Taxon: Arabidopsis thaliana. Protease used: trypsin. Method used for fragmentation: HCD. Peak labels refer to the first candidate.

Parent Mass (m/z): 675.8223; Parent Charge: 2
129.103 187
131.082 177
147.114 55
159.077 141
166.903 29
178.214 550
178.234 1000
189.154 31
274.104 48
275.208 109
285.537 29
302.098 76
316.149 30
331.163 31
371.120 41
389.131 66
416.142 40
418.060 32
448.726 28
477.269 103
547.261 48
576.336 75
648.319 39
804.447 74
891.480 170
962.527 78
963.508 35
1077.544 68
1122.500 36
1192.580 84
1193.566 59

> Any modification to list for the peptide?
No.

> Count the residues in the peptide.
Peptide length = 13 residues.

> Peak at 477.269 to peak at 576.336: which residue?
The gap equals 99.067 and corresponds to valine (V), which has a residue mass of 99.068.

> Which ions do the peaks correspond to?
y1 (147.114), y2 (275.208), y4 (477.269), y5 (576.336), y7 (804.447), y8 (891.480), y10 (1077.544), y11 (1192.580), b2 (159.077), b3 (274.104), b4 (389.131), y1-H2O (129.103), b4-H2O (371.120), a2 (131.082), ADD internal (302.098), SEV internal (316.149), SDK internal (331.163)

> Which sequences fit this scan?
* SADDASEVVSDKK	0.99

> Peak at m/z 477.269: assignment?
m/z: 477.269 | Ion: y4 | Description: the last 4 residues (SDKK), charge 1+